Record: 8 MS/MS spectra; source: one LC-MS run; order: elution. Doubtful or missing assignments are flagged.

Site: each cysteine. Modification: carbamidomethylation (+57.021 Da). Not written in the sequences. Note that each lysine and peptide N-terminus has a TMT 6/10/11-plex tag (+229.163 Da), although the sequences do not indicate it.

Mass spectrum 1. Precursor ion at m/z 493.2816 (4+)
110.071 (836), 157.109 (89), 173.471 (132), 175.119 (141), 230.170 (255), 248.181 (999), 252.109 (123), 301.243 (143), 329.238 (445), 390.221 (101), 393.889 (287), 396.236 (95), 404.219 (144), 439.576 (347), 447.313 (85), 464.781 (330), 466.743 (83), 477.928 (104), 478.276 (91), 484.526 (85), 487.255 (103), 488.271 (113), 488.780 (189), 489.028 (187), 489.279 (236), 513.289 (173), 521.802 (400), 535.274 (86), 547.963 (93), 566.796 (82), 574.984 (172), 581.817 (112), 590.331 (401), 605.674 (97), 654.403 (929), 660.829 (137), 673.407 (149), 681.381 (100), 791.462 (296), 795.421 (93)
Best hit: unassigned

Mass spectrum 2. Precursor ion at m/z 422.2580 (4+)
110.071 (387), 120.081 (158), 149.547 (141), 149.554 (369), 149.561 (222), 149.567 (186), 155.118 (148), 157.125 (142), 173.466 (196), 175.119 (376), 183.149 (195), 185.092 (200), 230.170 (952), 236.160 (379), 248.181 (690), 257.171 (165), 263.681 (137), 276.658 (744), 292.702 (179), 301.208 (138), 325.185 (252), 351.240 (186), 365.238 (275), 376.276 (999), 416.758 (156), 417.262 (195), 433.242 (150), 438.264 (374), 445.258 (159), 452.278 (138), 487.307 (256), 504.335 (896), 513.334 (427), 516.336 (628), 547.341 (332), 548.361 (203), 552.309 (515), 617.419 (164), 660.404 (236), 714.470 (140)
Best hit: unknown

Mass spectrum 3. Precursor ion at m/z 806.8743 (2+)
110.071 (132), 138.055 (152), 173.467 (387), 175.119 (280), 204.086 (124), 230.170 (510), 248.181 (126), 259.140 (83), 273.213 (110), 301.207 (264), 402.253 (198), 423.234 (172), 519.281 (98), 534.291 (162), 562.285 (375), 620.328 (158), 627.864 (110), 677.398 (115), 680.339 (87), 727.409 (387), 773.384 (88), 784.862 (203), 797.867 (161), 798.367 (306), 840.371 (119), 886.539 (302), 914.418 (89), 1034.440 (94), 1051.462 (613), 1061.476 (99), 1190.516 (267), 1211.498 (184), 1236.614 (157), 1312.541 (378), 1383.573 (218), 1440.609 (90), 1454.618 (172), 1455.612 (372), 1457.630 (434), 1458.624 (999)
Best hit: unidentified

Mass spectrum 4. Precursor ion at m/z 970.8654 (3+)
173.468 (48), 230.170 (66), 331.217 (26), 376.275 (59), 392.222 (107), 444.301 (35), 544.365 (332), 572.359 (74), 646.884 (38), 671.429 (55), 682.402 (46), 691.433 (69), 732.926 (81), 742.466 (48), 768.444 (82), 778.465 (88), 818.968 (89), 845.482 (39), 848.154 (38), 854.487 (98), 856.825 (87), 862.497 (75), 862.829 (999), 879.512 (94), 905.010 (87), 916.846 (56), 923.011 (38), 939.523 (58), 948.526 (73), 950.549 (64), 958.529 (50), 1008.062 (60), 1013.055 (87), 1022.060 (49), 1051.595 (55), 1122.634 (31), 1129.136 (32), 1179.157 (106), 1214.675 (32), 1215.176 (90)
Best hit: not identified

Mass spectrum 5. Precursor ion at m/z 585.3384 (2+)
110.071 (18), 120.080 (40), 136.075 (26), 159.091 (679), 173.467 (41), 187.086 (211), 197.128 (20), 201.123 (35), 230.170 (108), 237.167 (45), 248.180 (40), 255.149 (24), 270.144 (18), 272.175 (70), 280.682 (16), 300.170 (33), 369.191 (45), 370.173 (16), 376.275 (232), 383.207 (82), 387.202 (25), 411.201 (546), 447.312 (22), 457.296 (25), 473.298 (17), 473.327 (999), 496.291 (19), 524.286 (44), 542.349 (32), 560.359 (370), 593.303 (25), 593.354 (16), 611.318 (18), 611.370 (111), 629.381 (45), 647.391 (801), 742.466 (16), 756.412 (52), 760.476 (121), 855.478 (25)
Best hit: unassigned

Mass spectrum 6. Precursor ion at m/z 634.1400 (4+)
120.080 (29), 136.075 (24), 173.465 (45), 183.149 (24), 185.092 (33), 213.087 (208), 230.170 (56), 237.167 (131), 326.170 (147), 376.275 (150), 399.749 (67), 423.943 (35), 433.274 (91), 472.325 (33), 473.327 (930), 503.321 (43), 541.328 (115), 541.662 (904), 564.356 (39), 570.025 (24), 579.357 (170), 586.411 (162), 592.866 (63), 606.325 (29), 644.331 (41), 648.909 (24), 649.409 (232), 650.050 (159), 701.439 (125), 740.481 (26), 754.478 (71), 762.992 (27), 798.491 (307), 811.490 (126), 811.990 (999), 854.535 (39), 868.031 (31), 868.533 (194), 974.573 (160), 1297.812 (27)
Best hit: no peptide assigned

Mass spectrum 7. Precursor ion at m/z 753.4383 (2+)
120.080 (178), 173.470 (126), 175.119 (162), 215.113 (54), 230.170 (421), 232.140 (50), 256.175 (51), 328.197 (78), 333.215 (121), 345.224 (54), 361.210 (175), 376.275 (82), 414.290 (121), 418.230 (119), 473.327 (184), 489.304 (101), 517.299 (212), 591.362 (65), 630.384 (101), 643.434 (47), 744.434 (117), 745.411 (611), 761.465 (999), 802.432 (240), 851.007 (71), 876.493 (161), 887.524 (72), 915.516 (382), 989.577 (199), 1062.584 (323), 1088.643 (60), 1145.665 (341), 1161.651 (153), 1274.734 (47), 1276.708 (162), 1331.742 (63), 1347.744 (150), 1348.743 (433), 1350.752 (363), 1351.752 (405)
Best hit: none found

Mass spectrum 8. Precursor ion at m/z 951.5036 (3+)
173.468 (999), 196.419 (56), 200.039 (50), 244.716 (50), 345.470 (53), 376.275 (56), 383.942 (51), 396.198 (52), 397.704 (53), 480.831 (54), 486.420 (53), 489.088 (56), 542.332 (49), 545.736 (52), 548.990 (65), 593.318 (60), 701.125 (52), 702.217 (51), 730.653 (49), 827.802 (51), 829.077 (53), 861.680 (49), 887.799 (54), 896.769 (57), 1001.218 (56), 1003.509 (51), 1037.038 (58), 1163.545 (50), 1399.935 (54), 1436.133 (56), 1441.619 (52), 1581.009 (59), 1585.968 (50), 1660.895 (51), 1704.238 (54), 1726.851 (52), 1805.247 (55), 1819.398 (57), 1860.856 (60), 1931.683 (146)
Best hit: unassigned

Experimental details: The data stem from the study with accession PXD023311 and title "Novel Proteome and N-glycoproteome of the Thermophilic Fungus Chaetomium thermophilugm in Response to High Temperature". Organism of origin: Thermochaetoides thermophila. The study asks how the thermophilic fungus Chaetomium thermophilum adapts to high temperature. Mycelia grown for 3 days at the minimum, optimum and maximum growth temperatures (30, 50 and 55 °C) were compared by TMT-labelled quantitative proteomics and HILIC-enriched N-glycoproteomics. Recorded for this sample: strain: CGMCC 3.17990; material: mycelium; medium: CCM medium; time: 3 days growth; temperature: 30, 50 and 55 °C mixed in one TMT set; fraction: 15. Digest: trypsin. Fragmentation was carried out by HCD, with Q Exactive Plus as the instrument.